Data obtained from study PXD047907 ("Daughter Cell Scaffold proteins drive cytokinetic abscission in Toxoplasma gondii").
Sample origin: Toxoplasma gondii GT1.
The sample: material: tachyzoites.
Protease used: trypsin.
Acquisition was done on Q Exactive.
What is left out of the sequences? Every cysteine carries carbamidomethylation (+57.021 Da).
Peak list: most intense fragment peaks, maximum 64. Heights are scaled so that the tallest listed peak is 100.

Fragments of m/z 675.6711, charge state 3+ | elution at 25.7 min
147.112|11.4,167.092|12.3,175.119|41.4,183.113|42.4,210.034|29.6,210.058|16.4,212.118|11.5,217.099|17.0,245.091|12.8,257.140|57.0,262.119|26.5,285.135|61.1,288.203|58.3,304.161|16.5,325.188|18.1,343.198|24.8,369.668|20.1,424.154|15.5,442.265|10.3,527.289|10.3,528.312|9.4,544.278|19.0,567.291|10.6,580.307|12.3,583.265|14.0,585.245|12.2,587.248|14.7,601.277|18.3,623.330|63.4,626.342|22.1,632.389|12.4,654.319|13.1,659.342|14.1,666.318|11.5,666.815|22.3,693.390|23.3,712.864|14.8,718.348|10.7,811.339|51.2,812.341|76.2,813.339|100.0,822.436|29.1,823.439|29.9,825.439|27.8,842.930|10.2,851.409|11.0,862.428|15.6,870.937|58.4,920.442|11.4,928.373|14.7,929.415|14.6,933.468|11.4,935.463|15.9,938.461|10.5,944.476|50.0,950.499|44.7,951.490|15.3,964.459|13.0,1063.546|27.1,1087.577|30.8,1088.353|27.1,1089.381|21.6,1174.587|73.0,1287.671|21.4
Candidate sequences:
1) HFGSATHLSHQELYELR - 99%
PTMs: none; Theoretical neutral mass: 2023.9864 Da; Matched intensity: 45%; Backbone bonds with an ion: 12 of 16; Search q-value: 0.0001; Precursor neutral mass: 2023.991 Da
Annotated peaks:
| m/z | ion |
|---|---|
| 175.119 | y1 |
| 288.203 | y2 |
| 580.307 | y4 |
| 693.390 | y5 |
| 822.436 | y6 |
| 950.499 | y7 |
| 544.278 | y8++ |
| 1174.587 | y9 |
| 1287.671 | y10 |
| 712.864 | y11++ |
| 870.937 | y15++ |
| 944.476 | y16++ |
| 285.135 | b2 |
| 601.277 | b6 |
| 369.668 | b7++ |
| 851.409 | b8 |
| 938.461 | b9 |
| 666.815 | b12++ |
| 933.468 | y7-NH3 |
| 862.428 | y15-NH3++ |
| 935.463 | y16-H2O++ |
| 583.265 | b6-H2O |
| 920.442 | b9-H2O |
| 257.140 | a2 |
| 823.439 | y6 isotope |